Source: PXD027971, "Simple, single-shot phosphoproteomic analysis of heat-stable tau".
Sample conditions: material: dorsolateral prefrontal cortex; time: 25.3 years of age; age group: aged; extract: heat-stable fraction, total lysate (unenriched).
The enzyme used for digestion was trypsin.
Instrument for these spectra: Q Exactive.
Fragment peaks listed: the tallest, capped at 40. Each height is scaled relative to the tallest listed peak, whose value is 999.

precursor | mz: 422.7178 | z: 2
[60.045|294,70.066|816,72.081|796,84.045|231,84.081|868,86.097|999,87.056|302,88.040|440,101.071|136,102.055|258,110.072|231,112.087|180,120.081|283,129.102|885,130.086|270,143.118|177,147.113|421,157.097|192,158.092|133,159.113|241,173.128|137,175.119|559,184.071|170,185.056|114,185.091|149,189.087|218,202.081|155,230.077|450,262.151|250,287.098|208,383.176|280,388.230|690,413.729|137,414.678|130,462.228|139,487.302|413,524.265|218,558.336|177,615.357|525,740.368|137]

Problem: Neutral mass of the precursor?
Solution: The calculation (m/z − 1.00728) × 2 returns 843.421 Da.

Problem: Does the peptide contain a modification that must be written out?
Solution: No, none to report.

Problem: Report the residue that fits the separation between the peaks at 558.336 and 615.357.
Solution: Taking the difference yields 57.021, in agreement with glycine (G), residue mass 57.021.

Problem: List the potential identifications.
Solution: NDGAVGGVR (near certain, 99%)

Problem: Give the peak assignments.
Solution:
  72.081 Imm-V
  87.056 a1
  88.040 Imm-D
  112.087 Imm-R-17
  158.092 y1-17
  175.119 y1
  202.081 a2
  230.077 b2
  287.098 b3
  388.230 y4
  487.302 y5
  558.336 y6
  615.357 y7